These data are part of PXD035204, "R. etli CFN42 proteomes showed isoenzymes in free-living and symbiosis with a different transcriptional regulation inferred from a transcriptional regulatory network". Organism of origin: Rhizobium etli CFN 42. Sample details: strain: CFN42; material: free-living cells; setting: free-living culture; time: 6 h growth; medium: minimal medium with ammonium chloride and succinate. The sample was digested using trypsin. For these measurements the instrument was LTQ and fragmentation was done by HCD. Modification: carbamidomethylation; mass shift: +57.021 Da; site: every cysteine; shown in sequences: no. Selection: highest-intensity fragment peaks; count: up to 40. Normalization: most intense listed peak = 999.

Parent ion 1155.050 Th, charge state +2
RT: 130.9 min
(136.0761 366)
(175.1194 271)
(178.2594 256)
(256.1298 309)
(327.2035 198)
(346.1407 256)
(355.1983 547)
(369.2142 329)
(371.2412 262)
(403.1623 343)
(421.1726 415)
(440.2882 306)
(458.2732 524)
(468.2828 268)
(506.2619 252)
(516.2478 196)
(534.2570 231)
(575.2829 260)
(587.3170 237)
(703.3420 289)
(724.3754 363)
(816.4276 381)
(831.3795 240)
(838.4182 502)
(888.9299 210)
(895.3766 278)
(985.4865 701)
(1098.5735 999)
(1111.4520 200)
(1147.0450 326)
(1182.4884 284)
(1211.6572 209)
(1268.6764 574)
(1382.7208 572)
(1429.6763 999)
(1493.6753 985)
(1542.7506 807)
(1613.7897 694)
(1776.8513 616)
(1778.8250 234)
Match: IPSAVGYQPTLATDM(ox)GQMQER (confidence 0.55); else IPSAVGYQPTLATDMGQM(ox)QER (confidence 0.35)
The site of the modification is ambiguous.
Neutral mass: 2308.085 Da
Identified fragments (first sequence):
(136.0761 366) (imm Y)
(175.1194 271) (y1)
(178.2594 256) (n/a)
(256.1298 309) (int. PSA)
(327.2035 198) (n/a)
(346.1407 256) (n/a)
(355.1983 547) (int. PSAV)
(369.2142 329) (b4)
(371.2412 262) (n/a)
(403.1623 343) (n/a)
(421.1726 415) (n/a)
(440.2882 306) (a5)
(458.2732 524) (n/a)
(468.2828 268) (b5)
(506.2619 252) (n/a)
(516.2478 196) (n/a)
(534.2570 231) (n/a)
(575.2829 260) (int. PSAVGY)
(587.3170 237) (n/a)
(703.3420 289) (n/a)
(724.3754 363) (n/a)
(816.4276 381) (b8)
(831.3795 240) (y7-CH4SO)
(838.4182 502) (n/a)
(888.9299 210) (n/a)
(895.3766 278) (y7)
(985.4865 701) (n/a)
(1098.5735 999) (n/a)
(1111.4520 200) (y9)
(1147.0450 326) (n/a)
(1182.4884 284) (y10)
(1211.6572 209) (n/a)
(1268.6764 574) (n/a)
(1382.7208 572) (n/a)
(1429.6763 999) (y13-CH4SO)
(1493.6753 985) (y13)
(1542.7506 807) (n/a)
(1613.7897 694) (n/a)
(1776.8513 616) (n/a)
(1778.8250 234) (n/a)